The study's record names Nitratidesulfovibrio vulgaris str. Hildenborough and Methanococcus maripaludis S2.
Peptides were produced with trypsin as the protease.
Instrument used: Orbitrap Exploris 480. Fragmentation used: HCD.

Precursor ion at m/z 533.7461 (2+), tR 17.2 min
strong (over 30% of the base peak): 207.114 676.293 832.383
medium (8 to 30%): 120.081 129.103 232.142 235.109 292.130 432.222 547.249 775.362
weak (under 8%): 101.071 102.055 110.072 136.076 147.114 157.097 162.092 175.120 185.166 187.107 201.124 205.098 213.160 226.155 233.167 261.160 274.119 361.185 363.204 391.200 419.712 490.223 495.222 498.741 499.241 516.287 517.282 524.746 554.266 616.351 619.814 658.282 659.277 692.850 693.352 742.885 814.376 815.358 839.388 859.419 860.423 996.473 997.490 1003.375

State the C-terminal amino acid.
R, that is, arginine.

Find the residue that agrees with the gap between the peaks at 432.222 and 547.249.
The spacing comes out at 115.027. That corresponds to aspartate (D), residue mass 115.027.

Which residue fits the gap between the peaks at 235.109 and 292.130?
Delta = 57.021; match: glycine (G) (residue mass 57.021).

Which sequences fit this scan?
SFGVEDAEGR
Estimated probability: 0.99
Close rivals: none found

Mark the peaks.
imm(E) (102.055), imm(F) (120.081), internal GV-CO (129.103), internal GV (157.097), y1 (175.120), internal FG (205.098), a2 (207.114), y2 (232.142), b2 (235.109), b3-H2O (274.119), b3 (292.130), y3 (361.185), a4 (363.204), b4 (391.200), y4 (432.222), parent-H2O(2+) (524.746), y5 (547.249), y6-H2O (658.282), y6 (676.293), y7 (775.362), y8-H2O (814.376), y8-NH3 (815.358), y8 (832.383)

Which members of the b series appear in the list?
b2, b3 and b4.

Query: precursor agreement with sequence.
With a calculated m/z of 533.7436, the error comes to +4.6 ppm.